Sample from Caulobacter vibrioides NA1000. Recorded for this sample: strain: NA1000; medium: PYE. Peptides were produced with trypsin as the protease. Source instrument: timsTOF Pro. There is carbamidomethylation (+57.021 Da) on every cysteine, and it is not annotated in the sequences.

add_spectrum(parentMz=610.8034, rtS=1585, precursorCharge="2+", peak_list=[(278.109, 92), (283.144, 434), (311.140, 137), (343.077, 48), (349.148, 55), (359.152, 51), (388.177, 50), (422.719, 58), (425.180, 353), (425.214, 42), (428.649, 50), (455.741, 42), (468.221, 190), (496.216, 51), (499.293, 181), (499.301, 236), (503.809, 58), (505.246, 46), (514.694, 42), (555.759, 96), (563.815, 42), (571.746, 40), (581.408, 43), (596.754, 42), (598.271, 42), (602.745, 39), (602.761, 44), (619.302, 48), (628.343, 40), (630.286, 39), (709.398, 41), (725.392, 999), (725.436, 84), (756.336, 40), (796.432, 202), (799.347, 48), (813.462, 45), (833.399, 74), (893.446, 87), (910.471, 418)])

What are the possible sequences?
FYNAPEPLNR
Certainty: 99%

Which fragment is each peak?
725.39,y6
283.14,a2
910.47,y8
425.18,b3
499.30,y4
796.43,y7
468.22,a4
311.14,b2
893.45,y8-NH3
349.15,int YNA
496.22,b4
455.74,y8(2+)
628.34,y5

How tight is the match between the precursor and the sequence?
Theory gives m/z 610.8066; the error is then -5.2 ppm.